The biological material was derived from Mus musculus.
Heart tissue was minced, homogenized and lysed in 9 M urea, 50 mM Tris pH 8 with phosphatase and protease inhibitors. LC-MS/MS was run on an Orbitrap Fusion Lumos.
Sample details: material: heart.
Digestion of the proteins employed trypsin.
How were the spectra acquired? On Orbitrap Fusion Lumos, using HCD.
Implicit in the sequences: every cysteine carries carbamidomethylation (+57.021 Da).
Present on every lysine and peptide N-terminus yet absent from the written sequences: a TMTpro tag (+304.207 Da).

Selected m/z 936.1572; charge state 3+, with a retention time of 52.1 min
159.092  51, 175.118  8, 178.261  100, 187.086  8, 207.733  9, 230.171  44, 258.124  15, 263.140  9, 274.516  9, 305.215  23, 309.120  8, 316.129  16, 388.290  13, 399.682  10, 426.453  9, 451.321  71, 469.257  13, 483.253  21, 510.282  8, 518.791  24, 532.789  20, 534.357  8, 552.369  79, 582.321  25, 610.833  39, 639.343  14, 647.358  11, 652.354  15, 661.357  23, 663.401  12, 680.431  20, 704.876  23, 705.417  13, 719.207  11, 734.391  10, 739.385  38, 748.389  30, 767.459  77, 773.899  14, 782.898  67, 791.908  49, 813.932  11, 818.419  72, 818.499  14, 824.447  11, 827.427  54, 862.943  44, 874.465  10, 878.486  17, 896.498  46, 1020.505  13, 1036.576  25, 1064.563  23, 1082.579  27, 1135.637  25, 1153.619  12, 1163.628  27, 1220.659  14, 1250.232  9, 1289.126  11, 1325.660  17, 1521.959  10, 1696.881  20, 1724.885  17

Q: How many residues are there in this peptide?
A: 20 residues long.

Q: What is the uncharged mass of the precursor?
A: 2805.450 Da, the result of (m/z minus 1.00728) times 3.

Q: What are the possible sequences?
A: RLACCVVGTSSSAAWESQTK
Confidence: 0.99

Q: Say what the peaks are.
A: 552.369: y2; 767.459: y4; 818.419: b13-H2O++; 451.321: y1; 782.898: b12-H2O++; 827.427: b13++; 159.092: W immonium; 791.908: b12++; 896.498: y5; 862.943: b14++; 610.833: b8++; 739.385: b11-H2O++; 748.389: b11++; 1163.628: b7; 1082.579: y6; 1036.576: a6; 582.321: b7++; 1135.637: a7; 1064.563: b6; 661.357: b9++; 704.876: b10++; 305.215: tag ion; 483.253: b5++; 1696.881: a14; 680.431: y3; 532.789: b6++; 1724.885: b14; 878.486: y5-H2O; 316.129: internal-WE; 652.354: b9-H2O++; 258.124: internal-AW; 1220.659: b8; 1020.505: b16++; 663.401: y3-NH3; 1153.619: y7; 534.357: y2-H2O